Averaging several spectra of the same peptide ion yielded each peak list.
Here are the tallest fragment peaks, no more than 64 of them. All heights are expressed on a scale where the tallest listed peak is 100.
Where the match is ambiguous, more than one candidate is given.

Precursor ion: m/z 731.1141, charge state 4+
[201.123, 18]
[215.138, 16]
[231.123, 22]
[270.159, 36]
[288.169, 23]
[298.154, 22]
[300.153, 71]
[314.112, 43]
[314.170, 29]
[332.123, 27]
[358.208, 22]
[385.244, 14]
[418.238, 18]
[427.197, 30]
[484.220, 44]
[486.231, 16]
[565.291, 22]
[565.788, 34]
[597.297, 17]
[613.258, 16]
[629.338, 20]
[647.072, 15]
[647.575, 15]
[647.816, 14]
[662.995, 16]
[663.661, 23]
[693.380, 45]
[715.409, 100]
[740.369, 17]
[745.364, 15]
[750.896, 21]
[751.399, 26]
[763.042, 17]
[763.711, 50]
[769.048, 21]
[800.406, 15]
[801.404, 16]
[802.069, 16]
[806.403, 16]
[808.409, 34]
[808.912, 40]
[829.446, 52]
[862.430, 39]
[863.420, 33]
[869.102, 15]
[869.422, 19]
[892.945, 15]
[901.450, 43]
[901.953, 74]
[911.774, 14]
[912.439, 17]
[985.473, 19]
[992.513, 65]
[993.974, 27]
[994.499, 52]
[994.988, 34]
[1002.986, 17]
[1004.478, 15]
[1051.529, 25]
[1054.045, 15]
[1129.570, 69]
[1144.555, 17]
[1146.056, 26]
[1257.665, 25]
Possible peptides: {"ALEWLADIWWDDKKHYNPSLKDR with a sodium ion in place of a proton (+21.982 Da); the site is not settled": 0.99}
Peak annotations: 300.15 internal LAD; 358.21 y6++; 418.24 y3; 486.23 internal WLAD; 565.29 y9++; 629.34 y10++; 693.38 y11++; 715.41 y6; 750.90 y12++; 751.40 y12++ isotope; 763.04 y18+++; 808.41 y13++; 808.91 y13++ isotope; 829.45 y7; 892.95 y14-NH3++; 901.45 y14++; 901.95 y14++ isotope; 985.47 y15-H2O++; 992.51 y8; 994.50 y15++; 994.99 y15++ isotope; 1129.57 y9; 1257.67 y10

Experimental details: These are HCD spectra.